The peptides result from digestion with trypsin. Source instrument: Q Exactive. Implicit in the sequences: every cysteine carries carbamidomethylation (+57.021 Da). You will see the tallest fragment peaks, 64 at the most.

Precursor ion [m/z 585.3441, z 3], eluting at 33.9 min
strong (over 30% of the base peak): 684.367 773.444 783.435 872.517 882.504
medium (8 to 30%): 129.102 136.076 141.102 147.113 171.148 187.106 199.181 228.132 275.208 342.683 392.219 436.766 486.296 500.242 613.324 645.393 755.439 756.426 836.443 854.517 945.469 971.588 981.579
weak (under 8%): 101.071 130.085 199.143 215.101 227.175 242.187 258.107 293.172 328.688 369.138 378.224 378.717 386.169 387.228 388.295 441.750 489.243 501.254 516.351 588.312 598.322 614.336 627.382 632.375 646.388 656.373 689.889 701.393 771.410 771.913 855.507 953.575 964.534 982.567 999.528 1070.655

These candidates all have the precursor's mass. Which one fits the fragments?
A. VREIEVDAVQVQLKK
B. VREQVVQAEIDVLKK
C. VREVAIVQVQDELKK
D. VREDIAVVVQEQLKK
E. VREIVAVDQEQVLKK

The answer is VREDIAVVVQEQLKK, option D.

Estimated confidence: 99%
Fragment annotation: b7 = 783.435 | b6 = 684.367 | y7 = 872.517 | b8 = 882.504 | y6 = 773.444 | y8 = 971.588 | y1-H2O = 129.102 | b5 = 613.324 | y5 = 645.393 | y6-NH3 = 756.426 | y6-H2O = 755.439 | y7^2+ = 436.766 | y1 = 147.113 | b4 = 500.242 | int VV-CO = 171.148 | b7^2+ = 392.219 | b6^2+ = 342.683 | int VQ = 228.132 | y8^2+ = 486.296 | b9 = 981.579 | y7-H2O = 854.517 | y2 = 275.208 | y6-NH3^2+ = 378.717 | y1-NH3 = 130.085 | int QE = 258.107 | int VV = 199.143 | y4 = 516.351 | immonium Q = 101.071 | y6-H2O^2+ = 378.224 | y6^2+ = 387.228 | int QEQ = 386.169 | y3 = 388.295 | y9 = 1070.655 | b8^2+ = 441.750 | int LK = 242.187 | b9-NH3 = 964.534 | y5-H2O = 627.382 | a6 = 656.373 | y8-H2O = 953.575